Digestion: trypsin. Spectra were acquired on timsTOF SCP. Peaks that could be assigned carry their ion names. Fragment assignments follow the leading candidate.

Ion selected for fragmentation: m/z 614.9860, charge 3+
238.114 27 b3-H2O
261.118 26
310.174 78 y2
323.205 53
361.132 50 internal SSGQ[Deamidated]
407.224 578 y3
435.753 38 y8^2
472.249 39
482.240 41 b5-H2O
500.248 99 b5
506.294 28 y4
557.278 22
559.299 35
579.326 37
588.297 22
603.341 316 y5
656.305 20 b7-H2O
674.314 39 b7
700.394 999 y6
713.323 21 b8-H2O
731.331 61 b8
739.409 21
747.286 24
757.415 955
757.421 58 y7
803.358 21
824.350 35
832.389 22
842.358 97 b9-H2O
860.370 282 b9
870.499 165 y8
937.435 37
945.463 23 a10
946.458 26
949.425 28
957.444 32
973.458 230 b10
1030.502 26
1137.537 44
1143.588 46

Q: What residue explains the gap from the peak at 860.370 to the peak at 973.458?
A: Delta = 113.088; match: leucine or isoleucine (L/I) (residue mass 113.084).

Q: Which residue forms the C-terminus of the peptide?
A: Lysine, i.e. K.

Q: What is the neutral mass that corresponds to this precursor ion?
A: 1841.936 Da, from (m/z − 1.00728) × 3.

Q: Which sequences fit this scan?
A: GPTMLSSGQ[Deamidated]LIGPPVPYK (99%)

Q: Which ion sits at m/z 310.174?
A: The ion at m/z 310.174 is y2, corresponding to the last 2 residues (YK), charge 1+.

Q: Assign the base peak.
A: m/z 700.394 is due to y6, that is, the last 6 residues (PPVPYK), charge 1+.

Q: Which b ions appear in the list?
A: b5, b7, b8, b9 and b10.